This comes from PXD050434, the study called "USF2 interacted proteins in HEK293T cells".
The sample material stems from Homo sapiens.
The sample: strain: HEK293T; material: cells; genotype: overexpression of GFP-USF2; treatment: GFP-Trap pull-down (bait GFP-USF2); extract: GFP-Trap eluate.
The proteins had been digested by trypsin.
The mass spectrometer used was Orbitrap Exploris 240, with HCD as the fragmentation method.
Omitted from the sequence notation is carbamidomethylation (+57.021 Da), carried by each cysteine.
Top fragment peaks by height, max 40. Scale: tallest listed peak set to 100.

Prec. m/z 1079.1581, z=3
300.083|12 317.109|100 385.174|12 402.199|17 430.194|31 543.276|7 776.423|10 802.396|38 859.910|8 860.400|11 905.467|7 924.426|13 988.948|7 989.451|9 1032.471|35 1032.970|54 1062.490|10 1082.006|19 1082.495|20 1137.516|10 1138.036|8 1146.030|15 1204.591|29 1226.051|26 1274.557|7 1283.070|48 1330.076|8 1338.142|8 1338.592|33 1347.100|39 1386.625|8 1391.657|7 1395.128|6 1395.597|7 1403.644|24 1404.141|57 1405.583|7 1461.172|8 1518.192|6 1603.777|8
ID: SNDLLQNCQVSEEDGRGEPAMESSQIVSR
Probability correct: 0.99
Modifications: only the fixed ones
Monoisotopic mass: 3234.4517 Da
Precursor error: +0.2 ppm
Share of listed intensity explained: 85%
Cleavages seen: 15 of 28
Taxon: Homo sapiens
Neutral mass: 3234.452 Da
Cleavage: one end was not made by the enzyme
Matched peaks:
- b3-NH3, 300.083
- b3, 317.109
- a4, 402.199
- b4, 430.194
- b5, 543.276
- y7, 776.423
- y15++, 802.396
- y16++, 859.910
- y8, 905.467
- y17++, 924.426
- y18++, 988.948
- y18++ M+1, 989.451
- y19++, 1032.471
- y19++ M+1, 1032.970
- y20++, 1082.006
- y21-NH3++, 1137.516
- y21++, 1146.030
- y11, 1204.591
- y22++, 1226.051
- y23-NH3++, 1274.557
- y23++, 1283.070
- y24-NH3++, 1338.592
- y24++, 1347.100
- y25-NH3++, 1395.128
- y25++, 1403.644
- y25++ M+1, 1404.141
- y15, 1603.777